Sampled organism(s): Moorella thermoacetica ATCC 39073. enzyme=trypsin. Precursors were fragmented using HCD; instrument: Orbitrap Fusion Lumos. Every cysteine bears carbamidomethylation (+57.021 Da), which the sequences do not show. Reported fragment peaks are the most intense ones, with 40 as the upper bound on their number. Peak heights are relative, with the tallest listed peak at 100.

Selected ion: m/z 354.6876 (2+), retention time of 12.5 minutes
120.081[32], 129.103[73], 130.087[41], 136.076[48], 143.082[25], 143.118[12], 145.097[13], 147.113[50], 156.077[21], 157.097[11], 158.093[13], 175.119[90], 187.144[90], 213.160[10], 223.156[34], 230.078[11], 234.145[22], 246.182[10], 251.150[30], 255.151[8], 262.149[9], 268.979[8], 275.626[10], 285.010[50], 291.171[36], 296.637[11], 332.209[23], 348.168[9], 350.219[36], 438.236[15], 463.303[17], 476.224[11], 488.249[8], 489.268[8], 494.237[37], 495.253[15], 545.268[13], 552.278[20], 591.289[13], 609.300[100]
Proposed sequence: VGGGFGSK, 99%
Mods: none
Formula: C31H49N9O10
Precursor error: +0.6 ppm
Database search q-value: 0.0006
Neutral mass: 707.361 Da
Termini: one end was not made by the enzyme
Stretches of unproven order: none
Assignments:
120.081[32] [imm F], 129.103[73] [a2], 130.087[41] [y1-NH3], 136.076[48] [unassigned], 143.082[25] [unassigned], 143.118[12] [unassigned], 145.097[13] [unassigned], 147.113[50] [y1], 156.077[21] [unassigned], 157.097[11] [b2], 158.093[13] [unassigned], 175.119[90] [unassigned], 187.144[90] [unassigned], 213.160[10] [unassigned], 223.156[34] [unassigned], 230.078[11] [unassigned], 234.145[22] [y2], 246.182[10] [unassigned], 251.150[30] [unassigned], 255.151[8] [unassigned], 262.149[9] [unassigned], 268.979[8] [unassigned], 275.626[10] [unassigned], 285.010[50] [unassigned], 291.171[36] [y3], 296.637[11] [y7-NH3²⁺], 332.209[23] [unassigned], 348.168[9] [unassigned], 350.219[36] [unassigned], 438.236[15] [y4], 463.303[17] [unassigned], 476.224[11] [unassigned], 488.249[8] [unassigned], 489.268[8] [unassigned], 494.237[37] [unassigned], 495.253[15] [y5], 545.268[13] [unassigned], 552.278[20] [y6], 591.289[13] [y7-H2O], 609.300[100] [y7]